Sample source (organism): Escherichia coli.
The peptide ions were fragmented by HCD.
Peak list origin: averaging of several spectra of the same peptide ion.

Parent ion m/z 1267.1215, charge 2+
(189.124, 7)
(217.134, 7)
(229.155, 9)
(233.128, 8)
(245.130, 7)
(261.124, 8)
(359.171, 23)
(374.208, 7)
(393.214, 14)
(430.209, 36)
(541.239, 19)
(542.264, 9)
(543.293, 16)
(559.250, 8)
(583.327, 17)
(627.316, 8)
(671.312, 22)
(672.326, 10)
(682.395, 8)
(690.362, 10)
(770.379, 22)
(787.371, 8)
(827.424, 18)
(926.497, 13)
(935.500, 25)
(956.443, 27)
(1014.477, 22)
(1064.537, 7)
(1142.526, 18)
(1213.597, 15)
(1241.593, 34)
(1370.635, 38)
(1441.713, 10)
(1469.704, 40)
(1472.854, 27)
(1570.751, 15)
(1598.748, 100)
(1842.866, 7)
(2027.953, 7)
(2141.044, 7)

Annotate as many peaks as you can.
b(14) 1598.748, b(13) 1469.704, b(12) 1370.635, int PFNA 430.209, b(11) 1241.593, b(9) 956.443, y(9) 935.500, int PFN 359.171, b(18) 2+ 1014.477, b(7) 770.379, b(6) 671.312, b(10) 1142.526, int PFNAL 543.293, a(14) 1570.751, a(11) 1213.597, y(4) 393.214, int PFNALF 690.362, a(13) 1441.713, b(6) isotope 672.326, b(5) 542.264, y(10) 1064.537, int PF 245.130, b(16) 1842.866, b(19) 2141.044, y(2) 189.124, int PF-CO 217.134, b(18) 2027.953

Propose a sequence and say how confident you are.
DRGNVEVGEWVEVEPFNALFGGL
Match confidence: 99%